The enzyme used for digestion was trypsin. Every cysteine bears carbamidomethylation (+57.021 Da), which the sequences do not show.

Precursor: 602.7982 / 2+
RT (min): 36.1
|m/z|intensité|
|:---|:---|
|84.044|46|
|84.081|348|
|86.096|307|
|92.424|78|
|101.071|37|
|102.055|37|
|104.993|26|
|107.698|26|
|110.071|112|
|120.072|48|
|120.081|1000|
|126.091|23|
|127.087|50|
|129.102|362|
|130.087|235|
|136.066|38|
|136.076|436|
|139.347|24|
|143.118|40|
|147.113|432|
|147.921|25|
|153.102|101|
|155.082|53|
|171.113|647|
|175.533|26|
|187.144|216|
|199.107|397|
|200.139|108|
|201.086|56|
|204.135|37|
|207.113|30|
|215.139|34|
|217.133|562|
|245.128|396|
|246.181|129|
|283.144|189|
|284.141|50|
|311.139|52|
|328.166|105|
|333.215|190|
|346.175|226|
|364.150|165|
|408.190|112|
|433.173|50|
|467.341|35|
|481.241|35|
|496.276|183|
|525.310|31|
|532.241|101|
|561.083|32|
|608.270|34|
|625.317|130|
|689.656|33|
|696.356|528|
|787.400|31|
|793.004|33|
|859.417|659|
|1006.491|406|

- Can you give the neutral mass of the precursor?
  M = (m/z − 1.00728) × 2 = 1203.582 Da.

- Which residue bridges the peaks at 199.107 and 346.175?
  The observed gap, 147.068, agrees with the residue mass of phenylalanine (F), 147.068.

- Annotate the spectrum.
  147.113 y_1; 246.181 y_2; 333.215 y_3; 496.276 y_4; 625.317 y_5; 696.356 y_6; 859.417 y_7; 1006.491 y_8; 199.107 b_2; 346.175 b_3; 129.102 y_1-H2O; 130.087 y_1-NH3; 328.166 b_3-H2O; 171.113 a_2; 201.086 internal AE; 217.133 internal PF-CO; 245.128 internal PF; 283.144 internal FY-CO; 311.139 internal FY; 364.150 internal YAE; 408.190 internal PFY; 608.270 internal PFYAE; 84.044 Imm-E-H2O; 84.081 Imm-K-NH3; 102.055 Imm-E; 120.081 Imm-F; 136.076 Imm-Y

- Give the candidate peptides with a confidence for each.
  TPFYAEYSVK - high

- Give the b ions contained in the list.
  b2 and b3.